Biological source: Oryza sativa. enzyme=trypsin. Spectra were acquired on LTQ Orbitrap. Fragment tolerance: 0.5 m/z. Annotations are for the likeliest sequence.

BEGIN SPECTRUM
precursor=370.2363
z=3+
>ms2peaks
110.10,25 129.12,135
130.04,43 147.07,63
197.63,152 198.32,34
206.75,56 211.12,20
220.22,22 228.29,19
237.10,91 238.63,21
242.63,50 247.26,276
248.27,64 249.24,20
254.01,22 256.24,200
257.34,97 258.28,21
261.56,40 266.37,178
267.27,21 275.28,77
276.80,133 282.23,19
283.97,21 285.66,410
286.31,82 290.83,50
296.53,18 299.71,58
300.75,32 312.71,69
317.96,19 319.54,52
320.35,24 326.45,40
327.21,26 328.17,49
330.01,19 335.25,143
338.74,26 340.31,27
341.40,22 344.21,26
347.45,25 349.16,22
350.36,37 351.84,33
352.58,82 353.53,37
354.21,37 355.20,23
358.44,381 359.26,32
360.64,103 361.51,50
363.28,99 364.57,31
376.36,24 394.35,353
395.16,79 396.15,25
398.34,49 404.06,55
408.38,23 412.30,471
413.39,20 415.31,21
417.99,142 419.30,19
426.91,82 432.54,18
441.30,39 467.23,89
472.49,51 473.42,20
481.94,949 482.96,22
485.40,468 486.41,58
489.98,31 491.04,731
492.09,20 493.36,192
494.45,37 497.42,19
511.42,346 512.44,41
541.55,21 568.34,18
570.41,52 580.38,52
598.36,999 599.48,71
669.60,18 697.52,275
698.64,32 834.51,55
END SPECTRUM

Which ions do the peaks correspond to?
y2 +KK 275.28
y3 +H 412.30
y4 +V 511.42
y4^2+ 256.24
y8^2+ 441.30
b4 398.34
b5 +S 485.40
b6 +I 598.36
b7 +V 697.52
b8 +H 834.51
b8^2+ 417.99
b9^2+ +K 481.94
y3-H2O 394.35
y4-H2O 493.36
H immonium 110.10
y3-H2O 13C 395.16
y3 13C 413.39
b5 13C 486.41
y4 13C 512.44
b6 13C 599.48
b7 13C 698.64

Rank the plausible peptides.
ARLGSIVHKK (99%)

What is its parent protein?
Large ribosomal subunit protein eL8z (RPL7A-1, P35685), residues 180 to 189 (other genes whose proteins hold it: 3).